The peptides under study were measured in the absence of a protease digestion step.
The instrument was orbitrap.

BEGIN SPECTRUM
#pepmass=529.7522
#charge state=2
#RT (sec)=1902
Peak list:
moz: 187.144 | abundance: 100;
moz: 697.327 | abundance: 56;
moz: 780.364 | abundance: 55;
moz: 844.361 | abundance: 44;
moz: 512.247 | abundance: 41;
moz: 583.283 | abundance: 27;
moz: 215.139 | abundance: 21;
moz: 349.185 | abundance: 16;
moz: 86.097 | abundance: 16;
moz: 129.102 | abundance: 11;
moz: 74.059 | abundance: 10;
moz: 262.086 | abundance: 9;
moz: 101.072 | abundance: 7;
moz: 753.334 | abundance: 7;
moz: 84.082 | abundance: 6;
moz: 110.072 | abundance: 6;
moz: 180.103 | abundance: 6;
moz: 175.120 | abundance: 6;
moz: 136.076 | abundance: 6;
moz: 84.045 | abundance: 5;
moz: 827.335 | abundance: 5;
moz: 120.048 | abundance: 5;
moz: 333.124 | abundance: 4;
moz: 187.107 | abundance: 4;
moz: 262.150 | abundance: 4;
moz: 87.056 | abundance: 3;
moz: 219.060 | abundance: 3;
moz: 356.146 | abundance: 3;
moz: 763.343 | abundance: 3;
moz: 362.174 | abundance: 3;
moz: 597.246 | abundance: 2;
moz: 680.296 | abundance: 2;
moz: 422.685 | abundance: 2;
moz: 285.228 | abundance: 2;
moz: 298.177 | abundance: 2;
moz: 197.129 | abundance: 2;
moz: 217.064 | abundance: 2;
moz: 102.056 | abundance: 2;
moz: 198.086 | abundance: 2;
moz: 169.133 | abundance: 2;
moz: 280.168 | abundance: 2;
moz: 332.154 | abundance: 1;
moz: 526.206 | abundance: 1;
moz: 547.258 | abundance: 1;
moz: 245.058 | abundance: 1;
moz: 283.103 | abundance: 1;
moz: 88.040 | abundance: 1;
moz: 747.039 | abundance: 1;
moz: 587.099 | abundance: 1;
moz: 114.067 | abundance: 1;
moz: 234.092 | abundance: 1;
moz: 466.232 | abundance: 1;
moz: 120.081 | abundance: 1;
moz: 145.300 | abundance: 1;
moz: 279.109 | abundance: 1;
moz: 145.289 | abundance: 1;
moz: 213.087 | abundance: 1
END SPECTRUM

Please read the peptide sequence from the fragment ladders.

The 2+ precursor at m/z 529.7522 corresponds to a neutral mass of 1057.490 Da.

In the y series, reading runs from the C-terminus and begins at water plus a proton (19.018):
y1 175.120: +156.102 = R
y2 262.150: +87.030 = S
y3 349.185: +87.035 = S
y4 512.247: +163.062 = Y
y5 583.283: +71.036 = A
y6 697.327: +114.044 = N
y7 844.361: +147.034 = M(+15.99)
Last y ion to whole peptide (MH+): 214.14 = a gap consistent with L/I + T

b series | from N-terminus | start H+ (1.007):
b2 215.139: +214.132 = a gap consistent with L/I + T
b3 362.174: +147.035 = M(+15.99)
b5 547.258: +185.084 = a gap consistent with A + N, or G + Q

From these steps alone: <214.132>M(+15.99)NAYSSR.

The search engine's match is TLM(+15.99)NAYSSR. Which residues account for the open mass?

TL weighs 214.132, for the gap of 214.132.
Its calculated mass is 1057.486 Da, and the precursor gives 1057.490.

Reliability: firm
What each peak is: y1 = 175.120, y2 = 262.150, y3 = 349.185, y4 = 512.247, y5 = 583.283, y6 = 697.327, y7 = 844.361, y7²⁺ = 422.685, b2 = 215.139, b3 = 362.174, b5 = 547.258, y3-NH3 = 332.154, y6-NH3 = 680.296, y7-CH4SO = 780.364, y7-NH3 = 827.335, b2-H2O = 197.129, b3-CH4SO = 298.177, a1 = 74.059, a2 = 187.144, internal-M(+15.99)N-CO = 234.092, internal-M(+15.99)N = 262.086, internal-M(+15.99)NA = 333.124, L/I immonium = 86.097, N immonium = 87.056, Y immonium = 136.076